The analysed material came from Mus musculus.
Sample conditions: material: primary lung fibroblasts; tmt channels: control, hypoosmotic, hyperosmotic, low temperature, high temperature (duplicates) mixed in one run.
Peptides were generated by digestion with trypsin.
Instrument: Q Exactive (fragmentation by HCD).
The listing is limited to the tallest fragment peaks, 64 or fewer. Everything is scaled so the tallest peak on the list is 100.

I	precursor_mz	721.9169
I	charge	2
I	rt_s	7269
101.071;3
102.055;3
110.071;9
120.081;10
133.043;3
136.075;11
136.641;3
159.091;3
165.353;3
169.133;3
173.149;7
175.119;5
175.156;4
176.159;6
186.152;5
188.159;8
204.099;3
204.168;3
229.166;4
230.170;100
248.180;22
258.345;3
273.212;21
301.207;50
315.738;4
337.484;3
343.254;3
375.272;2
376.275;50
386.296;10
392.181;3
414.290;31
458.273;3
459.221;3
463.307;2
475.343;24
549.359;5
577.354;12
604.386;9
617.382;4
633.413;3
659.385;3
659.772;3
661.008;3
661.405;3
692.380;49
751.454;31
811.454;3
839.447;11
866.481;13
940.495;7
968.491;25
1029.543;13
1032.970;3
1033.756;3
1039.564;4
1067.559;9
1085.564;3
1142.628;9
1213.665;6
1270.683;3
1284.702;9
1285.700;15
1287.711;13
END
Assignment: [TMT6plex]-ALYDFEVK[TMT6plex] (99%)
Formula: C63[13C]8H109N11[15N]2O18
Monoisotopic mass: 1441.8223 Da
Bonds covered: 7 of 7
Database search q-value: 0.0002
Protein's organism: Mus musculus
Neutral mass: 1441.819 Da
Residues the ladder does not order: none
Ion assignments: 376.275 = y1 +K[TMT6plex], 475.343 = y2 +V, 604.386 = y3 +E, 751.454 = y4 +F, 866.481 = y5 +D, 1029.543 = y6 +Y, 1142.628 = y7 +L, 301.207 = b1 +[TMT6plex]-A, 414.290 = b2 +L, 577.354 = b3 +Y, 692.380 = b4 +D, 839.447 = b5 +F, 968.491 = b6 +E, 1067.559 = b7 +V, 273.212 = a1, 386.296 = a2, 549.359 = a3, 811.454 = a5, 940.495 = a6, 1039.564 = a7, 392.181 = LYD internal, 102.055 = Imm-E, 120.081 = Imm-F, 136.075 = Imm-Y, 230.170 = intact tag